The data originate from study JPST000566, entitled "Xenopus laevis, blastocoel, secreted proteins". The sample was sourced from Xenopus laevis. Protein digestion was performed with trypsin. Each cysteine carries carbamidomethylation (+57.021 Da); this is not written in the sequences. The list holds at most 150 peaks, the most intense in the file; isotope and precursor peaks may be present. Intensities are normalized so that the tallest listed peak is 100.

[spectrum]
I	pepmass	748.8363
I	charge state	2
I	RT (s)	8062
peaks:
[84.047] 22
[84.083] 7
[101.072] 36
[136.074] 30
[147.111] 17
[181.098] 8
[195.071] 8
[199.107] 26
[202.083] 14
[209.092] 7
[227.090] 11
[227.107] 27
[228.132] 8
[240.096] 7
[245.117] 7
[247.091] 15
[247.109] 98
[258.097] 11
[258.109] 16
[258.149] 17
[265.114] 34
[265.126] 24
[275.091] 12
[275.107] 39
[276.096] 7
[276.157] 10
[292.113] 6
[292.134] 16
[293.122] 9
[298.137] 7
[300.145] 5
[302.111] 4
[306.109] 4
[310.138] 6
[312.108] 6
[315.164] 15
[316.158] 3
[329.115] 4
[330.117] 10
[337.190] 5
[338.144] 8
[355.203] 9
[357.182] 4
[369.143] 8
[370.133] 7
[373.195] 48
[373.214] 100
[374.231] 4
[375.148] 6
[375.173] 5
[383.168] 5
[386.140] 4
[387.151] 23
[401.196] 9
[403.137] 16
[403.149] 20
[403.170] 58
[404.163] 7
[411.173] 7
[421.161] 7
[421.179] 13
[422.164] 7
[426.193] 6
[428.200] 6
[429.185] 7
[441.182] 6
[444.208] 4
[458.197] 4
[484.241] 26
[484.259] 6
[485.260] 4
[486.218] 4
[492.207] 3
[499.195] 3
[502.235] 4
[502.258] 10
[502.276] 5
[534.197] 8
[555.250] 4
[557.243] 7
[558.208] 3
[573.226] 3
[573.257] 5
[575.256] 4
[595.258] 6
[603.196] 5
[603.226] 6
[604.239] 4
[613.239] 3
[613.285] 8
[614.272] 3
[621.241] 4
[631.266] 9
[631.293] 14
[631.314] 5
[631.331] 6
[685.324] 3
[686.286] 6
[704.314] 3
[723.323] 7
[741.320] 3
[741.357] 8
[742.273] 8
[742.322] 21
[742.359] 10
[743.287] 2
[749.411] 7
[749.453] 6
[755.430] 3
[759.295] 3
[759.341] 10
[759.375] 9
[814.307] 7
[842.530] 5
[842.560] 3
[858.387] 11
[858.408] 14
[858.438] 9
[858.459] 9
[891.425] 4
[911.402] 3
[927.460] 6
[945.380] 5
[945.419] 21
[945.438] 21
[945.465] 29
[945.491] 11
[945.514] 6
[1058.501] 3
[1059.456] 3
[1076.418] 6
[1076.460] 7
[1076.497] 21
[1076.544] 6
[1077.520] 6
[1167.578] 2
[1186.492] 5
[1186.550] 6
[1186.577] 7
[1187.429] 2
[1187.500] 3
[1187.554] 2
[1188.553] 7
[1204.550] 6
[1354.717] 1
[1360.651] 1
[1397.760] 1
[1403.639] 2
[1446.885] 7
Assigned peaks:
y1 147.11
y2 276.16
y3 373.21
y4 502.26
y5 631.29
y6 759.34
y7 858.41
y8 945.47
y9 1076.50
y10 1204.55
b2 293.12
b3 421.18
y2-H2O 258.15
y3-H2O 355.20
y4-H2O 484.24
y5-H2O 613.29
y5-NH3 614.27
y6-H2O 741.36
y6-NH3 742.32
y8-H2O 927.46
y9-H2O 1058.50
y9-NH3 1059.46
y10-H2O 1186.55
b2-H2O 275.11
b3-H2O 403.17
b3-NH3 404.16
b4-H2O 534.20
b5-H2O 621.24
a2 265.11
SVQ internal 315.16
VQE internal 357.18
QEE-H2O internal 369.14
QEE internal 387.15
SVQE internal 444.21
VQEE internal 486.22
immonium E-H2O 84.05
immonium K-NH3 84.08
immonium Q 101.07
immonium Y 136.07
Sequence: EYQMSVQEEPEK
Match confidence: very strong, 99%
Other candidates: none
Molecular formula: C63H97N15O25S | Monoisotopic mass: 1495.6501 Da | Backbone bonds with an ion: 10 of 11 | Observed mass: 1495.658 Da | Residues the ladder does not order: E1-Y2